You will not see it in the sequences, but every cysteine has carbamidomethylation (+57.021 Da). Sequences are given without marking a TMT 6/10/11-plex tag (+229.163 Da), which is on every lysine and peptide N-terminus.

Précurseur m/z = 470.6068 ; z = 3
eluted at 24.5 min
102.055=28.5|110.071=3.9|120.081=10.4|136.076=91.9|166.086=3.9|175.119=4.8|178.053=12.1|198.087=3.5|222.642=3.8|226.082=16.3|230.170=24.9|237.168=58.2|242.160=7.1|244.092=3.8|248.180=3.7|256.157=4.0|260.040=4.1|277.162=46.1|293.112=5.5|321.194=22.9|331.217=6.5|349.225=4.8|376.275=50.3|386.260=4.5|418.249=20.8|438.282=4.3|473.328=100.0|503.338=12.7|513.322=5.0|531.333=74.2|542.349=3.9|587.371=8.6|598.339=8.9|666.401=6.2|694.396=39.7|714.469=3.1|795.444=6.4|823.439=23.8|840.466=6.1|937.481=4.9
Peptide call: TSLYENPK
Probability correct: 99%
Also possible: -
Chemical formula: C58[13C]8H106N12[15N]2O19
Precursor mass error: +1.3 ppm
Explained intensity: 78%
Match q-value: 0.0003
Order taken from the database: none
Ion assignments: {"102.055": "E immonium", "136.076": "Y immonium", "226.082": "EN-18 internal", "230.170": "cleaved tag", "237.168": "y2^2", "244.092": "EN internal", "293.112": "YE internal", "331.217": "b1", "376.275": "y1", "418.249": "b2", "473.328": "y2", "503.338": "a3", "513.322": "b3-18", "531.333": "b3", "587.371": "y3", "666.401": "a4", "694.396": "b4", "795.444": "a5", "823.439": "b5", "937.481": "b6"}

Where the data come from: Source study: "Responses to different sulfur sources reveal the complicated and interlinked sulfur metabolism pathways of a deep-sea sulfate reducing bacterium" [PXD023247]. The sample under study is from Oceanidesulfovibrio marinus. Conditions of this sample: run type: fraction series; strain: CS1; material: cells. The proteins were cleaved with trypsin. Spectra from Q Exactive Plus, fragmentation method HCD.